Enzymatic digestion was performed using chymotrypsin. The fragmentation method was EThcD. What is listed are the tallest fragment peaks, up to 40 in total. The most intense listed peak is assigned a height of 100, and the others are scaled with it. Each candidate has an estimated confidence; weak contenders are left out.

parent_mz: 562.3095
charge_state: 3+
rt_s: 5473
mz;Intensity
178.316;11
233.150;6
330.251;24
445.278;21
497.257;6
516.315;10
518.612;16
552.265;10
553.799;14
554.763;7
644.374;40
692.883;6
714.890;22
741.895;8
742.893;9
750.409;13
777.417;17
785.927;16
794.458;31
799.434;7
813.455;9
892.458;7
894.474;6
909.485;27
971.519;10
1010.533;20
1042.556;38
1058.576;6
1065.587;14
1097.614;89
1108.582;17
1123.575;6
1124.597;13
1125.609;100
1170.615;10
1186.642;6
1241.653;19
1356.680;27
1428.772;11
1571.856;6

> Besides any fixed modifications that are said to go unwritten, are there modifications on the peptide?
No, nothing to report.

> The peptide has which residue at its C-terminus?
Leucine or isoleucine, L/I.

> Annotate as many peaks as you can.
- 1058.576: y10
- 1186.642: y11 +Q
- 971.519: z9
- 1042.556: z10 +A
- 1170.615: z11 +Q
- 1241.653: z12 +A
- 1356.680: z13 +D
- 742.893: z14^2 +K
- 799.434: z15^2 +L
- 741.895: b14^2
- 777.417: b15^2 +A
- 330.251: c3 +ALK
- 445.278: c4 +D
- 516.315: c5 +A
- 644.374: c6 +Q
- 1428.772: c13
- 714.890: c13^2
- 750.409: c14^2 +A
- 785.927: c15^2 +A

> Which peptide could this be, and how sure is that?
ALKDAQAKVDELEAAL
Reliability: 0.99
Competing matches: none

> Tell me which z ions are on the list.
z9, z10, z11, z12, z13, z14 and z15.

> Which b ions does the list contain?
b14 and b15.

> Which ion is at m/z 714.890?
The peak at m/z 714.890 belongs to c13^2, i.e. the first 13 residues (ALKDAQAKVDELE), charge 2+.

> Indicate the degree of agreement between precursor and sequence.
m/z calculated: 562.3087. Resulting error: +1.4 ppm.